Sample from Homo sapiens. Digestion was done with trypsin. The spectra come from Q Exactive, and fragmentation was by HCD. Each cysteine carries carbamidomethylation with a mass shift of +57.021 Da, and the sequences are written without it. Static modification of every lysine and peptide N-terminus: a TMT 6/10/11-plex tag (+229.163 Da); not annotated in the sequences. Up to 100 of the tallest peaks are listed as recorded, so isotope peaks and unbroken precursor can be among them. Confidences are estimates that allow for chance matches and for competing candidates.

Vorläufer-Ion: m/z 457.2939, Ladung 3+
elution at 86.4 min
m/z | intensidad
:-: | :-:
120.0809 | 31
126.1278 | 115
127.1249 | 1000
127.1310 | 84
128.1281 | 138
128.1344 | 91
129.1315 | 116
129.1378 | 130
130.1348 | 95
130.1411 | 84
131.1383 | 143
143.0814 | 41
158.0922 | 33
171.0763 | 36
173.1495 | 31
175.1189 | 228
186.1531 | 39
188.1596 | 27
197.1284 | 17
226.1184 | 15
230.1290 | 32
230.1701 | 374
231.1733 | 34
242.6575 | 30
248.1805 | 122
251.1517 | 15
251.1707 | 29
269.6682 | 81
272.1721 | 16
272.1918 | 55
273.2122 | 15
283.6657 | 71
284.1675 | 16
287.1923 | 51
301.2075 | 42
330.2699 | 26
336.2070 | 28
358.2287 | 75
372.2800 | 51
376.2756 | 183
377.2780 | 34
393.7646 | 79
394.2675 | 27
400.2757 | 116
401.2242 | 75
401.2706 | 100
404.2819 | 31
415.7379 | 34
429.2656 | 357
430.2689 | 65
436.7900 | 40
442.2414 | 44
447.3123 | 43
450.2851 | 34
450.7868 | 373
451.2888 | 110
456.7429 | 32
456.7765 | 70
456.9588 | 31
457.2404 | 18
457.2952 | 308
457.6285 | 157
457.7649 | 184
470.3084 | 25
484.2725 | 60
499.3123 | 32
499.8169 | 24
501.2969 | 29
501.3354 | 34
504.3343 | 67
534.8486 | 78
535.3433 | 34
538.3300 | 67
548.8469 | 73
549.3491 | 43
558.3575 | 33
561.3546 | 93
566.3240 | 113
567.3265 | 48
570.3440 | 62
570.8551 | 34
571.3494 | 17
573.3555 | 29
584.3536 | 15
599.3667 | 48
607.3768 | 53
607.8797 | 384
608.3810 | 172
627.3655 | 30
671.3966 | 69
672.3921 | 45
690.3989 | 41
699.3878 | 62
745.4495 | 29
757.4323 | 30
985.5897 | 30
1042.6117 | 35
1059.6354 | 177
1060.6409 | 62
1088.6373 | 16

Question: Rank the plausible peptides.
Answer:
1. AGAKNPVVR: 99%

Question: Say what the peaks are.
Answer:
* 126.1278 = tag reporter
* 127.1249 = tag reporter
* 127.1310 = tag reporter
* 128.1281 = tag reporter
* 128.1344 = tag reporter
* 129.1315 = tag reporter
* 129.1378 = tag reporter
* 130.1348 = tag reporter
* 130.1411 = tag reporter
* 131.1383 = tag reporter
* 158.0922 = y1-NH3
* 175.1189 = y1
* 230.1701 = tag ion
* 231.1733 = tag ion 13C
* 273.2122 = a1
* 301.2075 = b1
* 358.2287 = b2
* 393.7646 = b4^2
* 394.2675 = b4^2 13C
* 401.2706 = a3
* 429.2656 = b3
* 430.2689 = b3 13C
* 450.7868 = b5^2
* 451.2888 = b5^2 13C
* 457.2952 = parent^3
* 457.6285 = parent^3 13C
* 470.3084 = y4
* 499.3123 = b6^2
* 499.8169 = b6^2 13C
* 548.8469 = b7^2
* 549.3491 = b7^2 13C
* 584.3536 = y5

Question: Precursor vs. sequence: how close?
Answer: m/z calculated: 457.2942. Resulting error: -0.6 ppm.

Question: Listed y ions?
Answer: y1, y4 and y5.